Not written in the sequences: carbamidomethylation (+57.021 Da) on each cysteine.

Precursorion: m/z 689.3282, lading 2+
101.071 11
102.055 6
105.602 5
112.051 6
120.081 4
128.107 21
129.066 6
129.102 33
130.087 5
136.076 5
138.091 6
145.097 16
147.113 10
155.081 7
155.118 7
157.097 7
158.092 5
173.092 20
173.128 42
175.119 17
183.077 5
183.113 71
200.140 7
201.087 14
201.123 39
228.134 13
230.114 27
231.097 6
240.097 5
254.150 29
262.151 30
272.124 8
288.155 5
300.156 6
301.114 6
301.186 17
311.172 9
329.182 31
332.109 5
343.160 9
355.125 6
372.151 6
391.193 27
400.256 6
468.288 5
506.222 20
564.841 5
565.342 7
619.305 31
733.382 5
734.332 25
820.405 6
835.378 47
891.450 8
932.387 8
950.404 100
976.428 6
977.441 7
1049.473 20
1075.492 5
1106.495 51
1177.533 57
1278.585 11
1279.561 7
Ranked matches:
  VTAGVDTDIDESR (high, 99%)
Modified residues: none; Calculated monoisotopic mass: 1376.6420 Da; Error: -0.1 ppm; Order not fixed by the main ion series: none
Fragment ions:
y1: 175.119
y2: 262.151
y3: 391.193
y4: 506.222
y5: 619.305
y6: 734.332
y7: 835.378
y8: 950.404
y9: 1049.473
y10: 1106.495
y11: 1177.533
y12: 1278.585
b2: 201.123
b4: 329.182
y1-NH3: 158.092
y8-H2O: 932.387
b2-H2O: 183.113
b3-H2O: 254.150
b4-H2O: 311.172
a2: 173.128
a4: 301.186
AG-CO internal: 101.071
AG internal: 129.066
GV-CO internal: 129.102
TA-CO internal: 145.097
TA-H2O internal: 155.081
GV internal: 157.097
TA internal: 173.092
AGV internal: 228.134
TAG internal: 230.114
GVD internal: 272.124
DTD internal: 332.109
AGVD internal: 343.160
Imm-E: 102.055

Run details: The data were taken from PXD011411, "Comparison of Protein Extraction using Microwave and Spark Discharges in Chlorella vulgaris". The sample comes from Chlorella vulgaris. The study compares protein extraction from the green alga Chlorella vulgaris by classical microwave treatment and by a self-developed spark discharge (plasma), and looks at protein modifications to judge which method is gentler. Proteins were recovered from the supernatant and the pellet, processed either directly after treatment or after 2 h incubation on ice. Experimental condition: material: whole cells; treatment: spark discharge; extract: pellet; time: directly processed. Proteolysis was carried out with trypsin. For these measurements the instrument was Q Exactive and fragmentation was done by HCD.